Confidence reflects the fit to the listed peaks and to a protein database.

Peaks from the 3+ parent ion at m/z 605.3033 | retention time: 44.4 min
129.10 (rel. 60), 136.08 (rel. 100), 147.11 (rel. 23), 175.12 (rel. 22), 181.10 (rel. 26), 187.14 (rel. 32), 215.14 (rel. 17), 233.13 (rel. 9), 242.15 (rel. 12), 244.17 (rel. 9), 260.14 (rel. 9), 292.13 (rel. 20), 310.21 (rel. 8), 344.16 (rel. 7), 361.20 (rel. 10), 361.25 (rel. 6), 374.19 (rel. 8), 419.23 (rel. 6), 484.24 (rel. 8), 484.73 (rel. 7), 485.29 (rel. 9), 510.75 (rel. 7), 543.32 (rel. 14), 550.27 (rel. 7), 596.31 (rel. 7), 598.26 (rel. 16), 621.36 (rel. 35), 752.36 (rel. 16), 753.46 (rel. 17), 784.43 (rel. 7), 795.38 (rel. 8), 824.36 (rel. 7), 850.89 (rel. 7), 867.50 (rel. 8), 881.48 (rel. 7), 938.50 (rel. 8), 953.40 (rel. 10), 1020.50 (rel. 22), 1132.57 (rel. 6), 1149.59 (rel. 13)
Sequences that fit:
1) YQMKNPNGPYPYTLK 99%
Mods: none
Calculated monoisotopic mass: 1812.8869 Da
Share of listed intensity explained: 46%
Cleavages seen: 8 of 14
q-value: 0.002
Protein match: Heterogeneous nuclear ribonucleoprotein L (Hnrnpl, Q8R081)
Organism: Mus musculus
Precursor neutral mass: 1812.888 Da
Specificity: one end was not made by the enzyme
Peak assignments:
147.11,y1 +K
361.25,y3 +TL
621.36,y5 +PY
784.43,y6 +Y
881.48,y7 +P
938.50,y8 +G
1149.59,y10 +PN
292.13,b2 +YQ
129.10,y1-18
1132.57,y10-17
374.19,int(MKN)
136.08,immonium Y

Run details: The sample was taken from Mus musculus. Conditions of this sample: material: nuclear extract; extract: GFP-trap immunoprecipitate. Digestion: trypsin. Mass spectrometer: Q Exactive HF-X. Fragmentation method: HCD.